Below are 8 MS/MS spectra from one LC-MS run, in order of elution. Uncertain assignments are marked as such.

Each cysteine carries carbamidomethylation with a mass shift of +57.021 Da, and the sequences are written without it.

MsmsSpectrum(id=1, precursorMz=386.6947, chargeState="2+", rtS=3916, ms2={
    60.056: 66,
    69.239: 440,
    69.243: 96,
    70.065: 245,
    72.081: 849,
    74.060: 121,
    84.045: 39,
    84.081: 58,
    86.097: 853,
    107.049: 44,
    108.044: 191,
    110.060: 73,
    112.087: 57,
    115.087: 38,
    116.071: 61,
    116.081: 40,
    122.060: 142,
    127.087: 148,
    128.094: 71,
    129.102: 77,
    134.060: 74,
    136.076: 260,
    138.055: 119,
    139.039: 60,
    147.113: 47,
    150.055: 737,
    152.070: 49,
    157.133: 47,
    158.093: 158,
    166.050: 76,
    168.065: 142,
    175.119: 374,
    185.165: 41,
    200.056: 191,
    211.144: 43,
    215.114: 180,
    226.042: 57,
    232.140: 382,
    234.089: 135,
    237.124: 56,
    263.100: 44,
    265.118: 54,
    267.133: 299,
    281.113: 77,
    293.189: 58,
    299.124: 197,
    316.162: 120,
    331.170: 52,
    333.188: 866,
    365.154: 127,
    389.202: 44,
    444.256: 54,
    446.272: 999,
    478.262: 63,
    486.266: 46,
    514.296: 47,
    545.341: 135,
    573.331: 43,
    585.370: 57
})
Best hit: unknown

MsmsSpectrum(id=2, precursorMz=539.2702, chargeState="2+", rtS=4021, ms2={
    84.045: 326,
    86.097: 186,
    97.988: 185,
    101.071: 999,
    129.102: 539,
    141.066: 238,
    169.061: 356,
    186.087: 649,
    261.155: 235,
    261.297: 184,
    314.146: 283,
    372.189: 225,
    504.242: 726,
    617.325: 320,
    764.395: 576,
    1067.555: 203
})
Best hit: unassigned

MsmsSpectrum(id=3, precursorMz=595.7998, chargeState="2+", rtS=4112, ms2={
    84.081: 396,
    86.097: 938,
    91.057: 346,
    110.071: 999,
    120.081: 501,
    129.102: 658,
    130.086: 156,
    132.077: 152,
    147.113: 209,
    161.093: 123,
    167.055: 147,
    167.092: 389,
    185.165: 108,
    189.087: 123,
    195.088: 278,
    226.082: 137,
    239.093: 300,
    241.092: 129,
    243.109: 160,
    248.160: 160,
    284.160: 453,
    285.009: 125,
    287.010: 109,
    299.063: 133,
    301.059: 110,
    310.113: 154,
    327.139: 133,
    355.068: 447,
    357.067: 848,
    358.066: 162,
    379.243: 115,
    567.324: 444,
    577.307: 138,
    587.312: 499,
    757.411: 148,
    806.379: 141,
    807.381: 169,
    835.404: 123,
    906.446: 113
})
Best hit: no reliable match

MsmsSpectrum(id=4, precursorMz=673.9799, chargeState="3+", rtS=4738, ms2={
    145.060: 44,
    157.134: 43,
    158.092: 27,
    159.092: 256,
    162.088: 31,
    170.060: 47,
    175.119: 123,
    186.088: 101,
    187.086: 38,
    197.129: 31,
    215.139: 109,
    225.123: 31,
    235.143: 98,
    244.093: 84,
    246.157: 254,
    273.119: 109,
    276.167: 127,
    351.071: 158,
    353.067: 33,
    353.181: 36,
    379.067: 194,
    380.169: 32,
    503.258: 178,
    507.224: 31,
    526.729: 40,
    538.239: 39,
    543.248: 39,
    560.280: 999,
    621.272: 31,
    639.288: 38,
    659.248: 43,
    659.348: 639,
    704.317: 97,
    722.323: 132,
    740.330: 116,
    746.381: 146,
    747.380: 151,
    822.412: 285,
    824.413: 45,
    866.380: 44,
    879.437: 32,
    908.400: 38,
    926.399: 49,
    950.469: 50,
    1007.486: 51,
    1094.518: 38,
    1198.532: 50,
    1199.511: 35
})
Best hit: no peptide assigned

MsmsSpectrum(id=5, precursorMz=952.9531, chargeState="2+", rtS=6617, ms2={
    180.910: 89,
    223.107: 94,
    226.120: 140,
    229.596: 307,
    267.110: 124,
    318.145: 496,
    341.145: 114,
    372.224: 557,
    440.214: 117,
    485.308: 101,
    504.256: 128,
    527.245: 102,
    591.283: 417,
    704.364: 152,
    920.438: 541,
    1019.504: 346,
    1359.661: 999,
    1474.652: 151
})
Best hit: no reliable match

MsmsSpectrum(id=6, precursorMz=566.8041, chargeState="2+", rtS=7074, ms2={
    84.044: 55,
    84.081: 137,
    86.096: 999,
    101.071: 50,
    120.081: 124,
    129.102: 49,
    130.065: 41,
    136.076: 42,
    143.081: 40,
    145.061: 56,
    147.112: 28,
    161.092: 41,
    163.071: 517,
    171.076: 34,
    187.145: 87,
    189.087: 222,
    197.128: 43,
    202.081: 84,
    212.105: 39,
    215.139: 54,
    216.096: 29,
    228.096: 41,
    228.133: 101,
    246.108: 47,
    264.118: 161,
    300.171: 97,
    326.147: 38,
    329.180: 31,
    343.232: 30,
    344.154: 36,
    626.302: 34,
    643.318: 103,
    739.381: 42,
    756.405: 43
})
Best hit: unidentified

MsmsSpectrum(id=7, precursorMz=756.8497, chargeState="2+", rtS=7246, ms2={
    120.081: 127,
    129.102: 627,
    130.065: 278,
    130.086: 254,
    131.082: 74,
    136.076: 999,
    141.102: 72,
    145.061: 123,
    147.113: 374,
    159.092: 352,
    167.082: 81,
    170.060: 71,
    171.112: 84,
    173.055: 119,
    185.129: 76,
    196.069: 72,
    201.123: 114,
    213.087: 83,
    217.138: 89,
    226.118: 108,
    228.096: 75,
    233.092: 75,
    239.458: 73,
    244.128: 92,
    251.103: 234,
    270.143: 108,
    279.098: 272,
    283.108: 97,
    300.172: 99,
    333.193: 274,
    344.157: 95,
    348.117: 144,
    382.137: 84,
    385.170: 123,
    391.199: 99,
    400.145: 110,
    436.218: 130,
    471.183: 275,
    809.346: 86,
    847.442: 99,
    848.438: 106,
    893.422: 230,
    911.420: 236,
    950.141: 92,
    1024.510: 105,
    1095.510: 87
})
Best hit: no peptide assigned

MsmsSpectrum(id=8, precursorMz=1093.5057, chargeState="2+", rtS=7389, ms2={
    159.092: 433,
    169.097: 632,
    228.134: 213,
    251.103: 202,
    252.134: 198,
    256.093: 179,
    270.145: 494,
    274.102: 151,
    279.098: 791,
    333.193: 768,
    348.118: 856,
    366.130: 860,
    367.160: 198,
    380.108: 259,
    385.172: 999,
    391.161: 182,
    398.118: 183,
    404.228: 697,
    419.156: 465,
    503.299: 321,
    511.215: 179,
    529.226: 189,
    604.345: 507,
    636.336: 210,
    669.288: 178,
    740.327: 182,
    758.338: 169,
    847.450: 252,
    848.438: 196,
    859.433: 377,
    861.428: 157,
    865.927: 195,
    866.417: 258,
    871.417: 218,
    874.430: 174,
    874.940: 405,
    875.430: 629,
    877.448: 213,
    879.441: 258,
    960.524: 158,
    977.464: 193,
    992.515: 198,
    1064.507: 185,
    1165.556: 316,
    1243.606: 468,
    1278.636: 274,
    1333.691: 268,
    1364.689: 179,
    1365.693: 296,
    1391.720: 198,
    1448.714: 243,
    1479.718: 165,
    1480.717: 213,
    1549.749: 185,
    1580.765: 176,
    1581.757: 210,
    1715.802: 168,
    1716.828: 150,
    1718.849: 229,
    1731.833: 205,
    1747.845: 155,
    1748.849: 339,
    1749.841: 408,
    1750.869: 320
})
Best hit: no confident match

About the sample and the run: Species: Caenorhabditis elegans. Peptides were generated by digestion with trypsin. MS instrument: Q Exactive HF | fragmentation: HCD.